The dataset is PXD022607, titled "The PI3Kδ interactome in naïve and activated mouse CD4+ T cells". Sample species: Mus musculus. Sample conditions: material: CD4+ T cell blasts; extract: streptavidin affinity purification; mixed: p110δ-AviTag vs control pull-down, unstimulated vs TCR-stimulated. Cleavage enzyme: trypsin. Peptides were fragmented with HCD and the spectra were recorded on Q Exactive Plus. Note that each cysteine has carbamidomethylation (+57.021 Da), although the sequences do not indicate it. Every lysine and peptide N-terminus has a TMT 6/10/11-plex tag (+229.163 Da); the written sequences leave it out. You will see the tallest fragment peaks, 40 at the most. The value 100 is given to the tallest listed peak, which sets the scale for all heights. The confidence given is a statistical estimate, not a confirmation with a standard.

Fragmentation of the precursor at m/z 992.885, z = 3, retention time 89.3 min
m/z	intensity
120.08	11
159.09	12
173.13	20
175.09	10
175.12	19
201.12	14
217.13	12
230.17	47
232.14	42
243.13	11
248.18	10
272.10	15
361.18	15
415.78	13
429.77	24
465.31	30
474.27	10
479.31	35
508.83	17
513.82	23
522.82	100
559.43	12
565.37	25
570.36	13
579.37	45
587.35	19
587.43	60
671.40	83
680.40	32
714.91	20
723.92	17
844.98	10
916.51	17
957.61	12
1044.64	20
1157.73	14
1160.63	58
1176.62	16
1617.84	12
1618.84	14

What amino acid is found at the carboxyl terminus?
R, that is, arginine.

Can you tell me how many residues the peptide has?
It contains 22 residues.

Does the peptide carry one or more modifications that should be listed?
Reportable modification: yes; oxidation on W8.

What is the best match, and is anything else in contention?
KPSSVSLW(+15.99)SLEQPFSIELIEGR (90%)

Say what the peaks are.
b6^2: 522.82
b8-18^2: 671.40
b1: 587.43
y10: 1160.63
cleaved tag: 230.17
b7^2: 579.37
y2: 232.14
b5^2: 479.31
b8^2: 680.40
b4^2: 429.77
b6-18^2: 513.82
int SL-28: 173.13
b9-18^2: 714.91
b6: 1044.64
y5: 587.35
y1: 175.12
y8: 916.51
b9^2: 723.92
y3: 361.18
b7: 1157.73
int SL: 201.12
y14 13C: 1618.84
b7-18^2: 570.36
b5: 957.61
immonium W: 159.09
y14: 1617.84
a1: 559.43
int LE: 243.13
immonium F: 120.08
b11^2: 844.98
y4: 474.27

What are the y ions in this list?
y1, y2, y3, y4, y5, y8, y10 and y14.